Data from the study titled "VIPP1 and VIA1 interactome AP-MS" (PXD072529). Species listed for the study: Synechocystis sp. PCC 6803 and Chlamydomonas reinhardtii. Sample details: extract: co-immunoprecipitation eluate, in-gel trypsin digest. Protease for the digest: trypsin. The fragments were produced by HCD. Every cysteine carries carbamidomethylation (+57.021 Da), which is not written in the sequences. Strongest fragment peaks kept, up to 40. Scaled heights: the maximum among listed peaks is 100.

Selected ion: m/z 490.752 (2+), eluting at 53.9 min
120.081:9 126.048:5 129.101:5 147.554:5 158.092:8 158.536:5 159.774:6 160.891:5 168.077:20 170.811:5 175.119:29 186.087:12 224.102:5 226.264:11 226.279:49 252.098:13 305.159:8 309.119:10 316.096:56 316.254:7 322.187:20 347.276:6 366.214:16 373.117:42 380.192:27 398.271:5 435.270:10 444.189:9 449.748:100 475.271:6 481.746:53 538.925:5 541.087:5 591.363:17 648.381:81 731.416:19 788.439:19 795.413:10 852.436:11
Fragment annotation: 175.119 (y1+), 322.187 (y2+), 435.270 (y3+), 591.363 (y5+), 648.381 (y6+), 795.413 (y7+), 852.436 (y8+), 186.087 (b2+), 305.159 (y2-NH3+), 731.416 (y7-CH4SO+), 788.439 (y8-CH4SO+), 168.077 (b2-H2O+), 316.096 (b3-NH3+), 373.117 (b4-NH3+), 158.092 (a2+), 481.746 (precursor-H2O++), 120.081 (immonium F)
Best match: QGM(+15.99)GVGLFR
Probability: 0.99
Other candidates: -
Modifications: oxidation on M3
Calculated mass: 979.4909 Da
Species: Chlamydomonas reinhardtii